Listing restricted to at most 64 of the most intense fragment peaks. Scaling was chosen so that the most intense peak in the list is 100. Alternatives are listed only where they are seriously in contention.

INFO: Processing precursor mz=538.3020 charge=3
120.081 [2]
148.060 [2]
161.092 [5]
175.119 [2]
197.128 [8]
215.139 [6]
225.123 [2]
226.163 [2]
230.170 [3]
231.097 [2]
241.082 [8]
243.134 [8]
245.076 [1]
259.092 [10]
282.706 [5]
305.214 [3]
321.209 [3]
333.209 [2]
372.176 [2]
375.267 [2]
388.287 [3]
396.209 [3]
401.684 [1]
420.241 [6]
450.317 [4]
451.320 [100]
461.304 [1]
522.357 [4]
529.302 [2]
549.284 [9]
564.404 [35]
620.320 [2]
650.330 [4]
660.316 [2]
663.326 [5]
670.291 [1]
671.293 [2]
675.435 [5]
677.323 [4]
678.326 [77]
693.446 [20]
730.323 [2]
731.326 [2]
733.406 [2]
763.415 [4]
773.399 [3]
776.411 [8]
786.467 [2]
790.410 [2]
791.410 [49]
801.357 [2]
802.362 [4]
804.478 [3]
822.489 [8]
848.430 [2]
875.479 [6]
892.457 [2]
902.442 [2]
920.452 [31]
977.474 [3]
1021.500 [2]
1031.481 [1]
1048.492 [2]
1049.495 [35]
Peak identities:
| m/z | ion |
|---|---|
| 451.320 | y1+ |
| 226.163 | y1++ |
| 564.404 | y2+ |
| 282.706 | y2++ |
| 693.446 | y3+ |
| 822.489 | y4+ |
| 420.241 | b1+ |
| 549.284 | b2+ |
| 678.326 | b3+ |
| 791.410 | b4+ |
| 920.452 | b5+ |
| 1049.495 | b6+ |
| 675.435 | y3-H2O+ |
| 804.478 | y4-H2O+ |
| 660.316 | b3-H2O+ |
| 773.399 | b4-H2O+ |
| 902.442 | b5-H2O+ |
| 1031.481 | b6-H2O+ |
| 650.330 | a3+ |
| 763.415 | a4+ |
| 892.457 | a5+ |
| 1021.500 | a6+ |
| 215.139 | int. EL-CO |
| 225.123 | int. EL-H2O |
| 231.097 | int. EE-CO |
| 241.082 | int. EE-H2O |
| 243.134 | int. EL |
| 259.092 | int. EE |
| 372.176 | int. EEL |
| 305.214 | cleaved tag |
Sequences that fit:
1. (tmtpro)-DEELEEIK(tmtpro) | 0.99
Molecular formula: C58[13C]14H119N11[15N]4O25 | Calculated monoisotopic mass: 1611.8853 Da | Explained intensity: 82% | Cleavages seen: 7 of 7 | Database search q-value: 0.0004 | Protein match: Calcineurin B homologous protein 1 (Chp1, P61022) | Species: Mus musculus | Measured neutral mass: 1611.884 Da

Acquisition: Sample species: Mus musculus. Experimental condition: extract: streptavidin-enriched biotinylated proteins; fraction: fraction 1. Enzyme: trypsin. Precursors were fragmented using HCD.